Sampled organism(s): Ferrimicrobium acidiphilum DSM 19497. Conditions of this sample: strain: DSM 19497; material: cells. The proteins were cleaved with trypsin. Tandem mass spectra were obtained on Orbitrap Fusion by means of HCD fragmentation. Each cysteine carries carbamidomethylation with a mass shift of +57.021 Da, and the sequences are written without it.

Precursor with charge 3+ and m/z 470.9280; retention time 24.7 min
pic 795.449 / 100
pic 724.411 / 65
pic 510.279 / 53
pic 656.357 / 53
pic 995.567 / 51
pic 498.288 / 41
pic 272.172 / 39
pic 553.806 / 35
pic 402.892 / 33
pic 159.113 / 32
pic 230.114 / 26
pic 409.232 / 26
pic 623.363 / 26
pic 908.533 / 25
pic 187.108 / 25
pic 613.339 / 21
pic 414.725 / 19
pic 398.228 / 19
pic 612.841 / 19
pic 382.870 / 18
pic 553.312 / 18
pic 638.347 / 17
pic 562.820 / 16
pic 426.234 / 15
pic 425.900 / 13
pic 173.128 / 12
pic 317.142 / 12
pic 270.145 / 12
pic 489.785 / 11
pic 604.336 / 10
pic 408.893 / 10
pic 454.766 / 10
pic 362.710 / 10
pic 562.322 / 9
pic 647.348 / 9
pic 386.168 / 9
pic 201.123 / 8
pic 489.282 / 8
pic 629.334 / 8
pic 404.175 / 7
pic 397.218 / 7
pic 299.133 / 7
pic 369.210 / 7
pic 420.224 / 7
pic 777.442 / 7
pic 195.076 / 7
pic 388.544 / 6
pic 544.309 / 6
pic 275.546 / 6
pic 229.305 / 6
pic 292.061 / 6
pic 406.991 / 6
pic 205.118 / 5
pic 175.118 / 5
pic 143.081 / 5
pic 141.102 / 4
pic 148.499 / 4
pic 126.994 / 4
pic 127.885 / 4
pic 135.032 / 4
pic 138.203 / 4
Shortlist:
  VSTQSLATLTHPR, 99%
Mods: none
Elemental formula: C60H103N19O20
Monoisotopic mass: 1409.7627 Da
Error: -0.4 ppm
Bond coverage: 12 of 12
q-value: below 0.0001
Protein match: Arginine--tRNA ligase (argS, A0A0D8FYN6)
Location: 444-456
Organism: Ferrimicrobium acidiphilum
Observed mass: 1409.762 Da
Specificity: one end was not made by the enzyme
Order not fixed by the main ion series: none
Interpreted peaks: 175.12 -> y1, 272.17 -> y2, 409.23 -> y3, 205.12 -> y3^2, 510.28 -> y4, 623.36 -> y5, 724.41 -> y6, 362.71 -> y6^2, 795.45 -> y7, 398.23 -> y7^2, 908.53 -> y8, 454.77 -> y8^2, 995.57 -> y9, 498.29 -> y9^2, 562.32 -> y10^2, 612.84 -> y11^2, 408.89 -> y11^3, 656.36 -> y12^2, 187.11 -> b2, 777.44 -> y7-18, 489.28 -> y9-18^2, 553.31 -> y10-18^2, 553.81 -> y10-17^2, 647.35 -> y12-18^2, 270.15 -> b3-18, 159.11 -> a2, 173.13 -> internal-SL-28, 201.12 -> internal-SL, 230.11 -> internal-TQ, 404.18 -> internal-STQS, 613.34 -> y11^2+i